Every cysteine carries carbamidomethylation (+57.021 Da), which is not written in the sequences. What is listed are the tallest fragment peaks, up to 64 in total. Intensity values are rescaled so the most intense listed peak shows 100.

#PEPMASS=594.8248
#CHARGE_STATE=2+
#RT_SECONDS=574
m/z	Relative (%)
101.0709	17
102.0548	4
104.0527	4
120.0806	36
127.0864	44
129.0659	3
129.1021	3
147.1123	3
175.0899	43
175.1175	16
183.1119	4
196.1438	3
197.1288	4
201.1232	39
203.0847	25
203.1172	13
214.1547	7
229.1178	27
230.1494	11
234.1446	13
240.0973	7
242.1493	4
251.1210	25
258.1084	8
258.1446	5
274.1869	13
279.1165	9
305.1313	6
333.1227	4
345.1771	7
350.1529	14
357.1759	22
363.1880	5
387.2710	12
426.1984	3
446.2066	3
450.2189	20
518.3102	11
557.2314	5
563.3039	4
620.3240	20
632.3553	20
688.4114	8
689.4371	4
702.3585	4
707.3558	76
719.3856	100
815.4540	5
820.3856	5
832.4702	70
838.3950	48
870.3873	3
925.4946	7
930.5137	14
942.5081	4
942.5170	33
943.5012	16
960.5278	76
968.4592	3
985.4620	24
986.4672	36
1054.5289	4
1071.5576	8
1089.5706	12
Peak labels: 101.0709 -> imm Q, 102.0548 -> imm E, 104.0527 -> imm M, 175.1175 -> y1, 201.1232 -> a2, 214.1547 -> QL-CO internal, 229.1178 -> b2, 240.0973 -> EQ-H2O internal, 242.1493 -> QL internal, 258.1084 -> EQ internal, 274.1869 -> y2, 333.1227 -> SNM internal, 357.1759 -> b3, 387.2710 -> y3, 446.2066 -> LSNM internal, 518.3102 -> y4, 632.3553 -> y5, 702.3585 -> y6-NH3, 719.3856 -> y6, 832.4702 -> y7, 942.5170 -> y8-H2O, 943.5012 -> y8-NH3, 960.5278 -> y8, 1071.5576 -> y9-H2O, 1089.5706 -> y9
Putative IDs:
#1 VEQLSNMIVR - 99%
Mods: none; Monoisotopic mass: 1187.6332 Da; Precursor error: +1.5 ppm; Bonds covered: 9 of 9; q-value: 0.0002; Precursor neutral mass: 1187.635 Da
Likely co-fragmented peptide: AMFMSGLSESK (2+, m/z 594.28): 147.1123 -> y1, 203.0847 -> b2, 234.1446 -> y2, 350.1529 -> b3, 363.1880 -> y3, 450.2189 -> y4, 563.3039 -> y5, 620.3240 -> y6, 707.3558 -> y7, 838.3950 -> y8, 985.4620 -> y9

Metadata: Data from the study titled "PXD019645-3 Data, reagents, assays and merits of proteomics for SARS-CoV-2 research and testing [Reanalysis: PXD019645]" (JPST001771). The study provides deep proteomes of cell line models used in SARS-CoV-2 research (Calu-3, Caco-2, ACE2-transfected A549, Vero E6) and follows proteome changes upon SARS-CoV-2 infection of Vero E6 cells. It also builds spectral libraries for DIA and PRM assays of viral proteins. The proteins had been digested by trypsin. The spectra were recorded on Orbitrap Fusion Lumos.